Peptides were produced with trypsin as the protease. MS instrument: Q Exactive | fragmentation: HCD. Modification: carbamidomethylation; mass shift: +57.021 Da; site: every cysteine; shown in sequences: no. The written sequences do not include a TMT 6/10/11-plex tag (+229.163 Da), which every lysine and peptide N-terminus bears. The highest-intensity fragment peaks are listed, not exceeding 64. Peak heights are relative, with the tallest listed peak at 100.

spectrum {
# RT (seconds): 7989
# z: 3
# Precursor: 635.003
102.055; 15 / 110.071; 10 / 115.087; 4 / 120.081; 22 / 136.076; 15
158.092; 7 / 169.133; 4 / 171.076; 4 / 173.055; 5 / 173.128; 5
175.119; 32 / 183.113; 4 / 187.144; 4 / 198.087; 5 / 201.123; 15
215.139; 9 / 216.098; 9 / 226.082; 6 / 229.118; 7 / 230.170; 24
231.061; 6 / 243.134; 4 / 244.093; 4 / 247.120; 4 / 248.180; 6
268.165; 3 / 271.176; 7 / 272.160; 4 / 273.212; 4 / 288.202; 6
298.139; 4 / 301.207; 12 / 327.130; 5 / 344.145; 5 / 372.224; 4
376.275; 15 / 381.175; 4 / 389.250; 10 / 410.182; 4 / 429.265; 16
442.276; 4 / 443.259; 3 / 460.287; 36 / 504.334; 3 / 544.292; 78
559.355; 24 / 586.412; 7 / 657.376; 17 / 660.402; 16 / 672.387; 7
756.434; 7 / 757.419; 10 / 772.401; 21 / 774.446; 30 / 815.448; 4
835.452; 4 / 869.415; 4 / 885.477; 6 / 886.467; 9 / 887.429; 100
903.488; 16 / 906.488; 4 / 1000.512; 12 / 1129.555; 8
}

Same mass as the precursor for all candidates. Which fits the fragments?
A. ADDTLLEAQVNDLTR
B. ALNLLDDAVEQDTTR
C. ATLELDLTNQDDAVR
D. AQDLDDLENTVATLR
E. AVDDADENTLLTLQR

It's D: AQDLDDLENTVATLR. Ion types: b and y; matched: 3 for A, 2 for B, 2 for C, 16 for D and 2 for E.

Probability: 99%
Peaks accounted for: imm. E 102.055; y(1)-NH3 158.092; int TV-CO 173.128; y(1) 175.119; int TV-H2O 183.113; int TL-CO 187.144; int NT-H2O 198.087; int TV 201.123; int TL 215.139; int NT 216.098; int DL 229.118; cleaved tag 230.170; int DD 231.061; int LE 243.134; int QD 244.093; y(2)-NH3 271.176; int TVA 272.160; a(1) 273.212; y(2) 288.202; b(1) 301.207; int DLD 344.145; y(3)-NH3 372.224; y(3) 389.250; b(2) 429.265; y(4)-H2O 442.276; y(4)-NH3 443.259; y(4) 460.287; b(3) 544.292; y(5) 559.355; b(4) 657.376; y(6) 660.402; y(7)-H2O 756.434; y(7)-NH3 757.419; b(5) 772.401; y(7) 774.446; b(6)-H2O 869.415; y(8)-H2O 885.477; y(8)-NH3 886.467; b(6) 887.429; y(8) 903.488; b(7) 1000.512; b(8) 1129.555